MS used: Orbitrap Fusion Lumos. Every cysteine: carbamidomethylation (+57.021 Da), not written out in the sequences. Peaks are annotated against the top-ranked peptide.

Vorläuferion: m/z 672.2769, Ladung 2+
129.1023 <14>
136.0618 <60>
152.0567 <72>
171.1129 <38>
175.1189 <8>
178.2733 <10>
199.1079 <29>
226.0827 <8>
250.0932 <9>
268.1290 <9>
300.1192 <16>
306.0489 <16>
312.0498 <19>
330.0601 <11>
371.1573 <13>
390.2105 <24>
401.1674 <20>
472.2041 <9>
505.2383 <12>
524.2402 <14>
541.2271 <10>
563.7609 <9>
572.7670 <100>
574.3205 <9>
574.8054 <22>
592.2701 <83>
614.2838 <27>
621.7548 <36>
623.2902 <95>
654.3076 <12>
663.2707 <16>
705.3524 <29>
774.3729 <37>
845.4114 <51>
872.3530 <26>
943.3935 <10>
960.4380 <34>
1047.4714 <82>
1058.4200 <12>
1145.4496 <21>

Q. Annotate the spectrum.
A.
  175.1189 y1
  390.2105 y3
  505.2383 y4
  592.2701 y5
  705.3524 y6
  872.3530 y7
  943.3935 y8
  1058.4200 y9
  1145.4496 y10
  621.7548 y11 2+
  199.1079 b2
  401.1674 b4
  472.2041 b5
  774.3729 y7-H3PO4
  845.4114 y8-H3PO4
  960.4380 y9-H3PO4
  1047.4714 y10-H3PO4
  524.2402 y10-H3PO4 2+
  572.7670 y11-H3PO4 2+
  268.1290 b3-H2O
  541.2271 b6-H3PO4
  654.3076 b7-H3PO4
  171.1129 a2
  623.2902 p-H3PO4 2+
  663.2707 p-H2O 2+
  300.1192 int. PSD
  371.1573 int. PSDA

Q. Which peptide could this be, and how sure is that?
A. TPSDAS(ph)ISDQSR
P(correct): 0.99
Other possibilities: none in contention

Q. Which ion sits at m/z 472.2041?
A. It is b5 at m/z 472.2041: the first 5 residues (TPSDA), charge 1+.

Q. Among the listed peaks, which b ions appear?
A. b2, b4 and b5.

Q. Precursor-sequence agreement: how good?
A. The mass error is -0.7 ppm, as the calculated m/z is 672.2774.

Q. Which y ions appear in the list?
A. y1, y3, y4, y5, y6, y7, y8, y9, y10 and y11.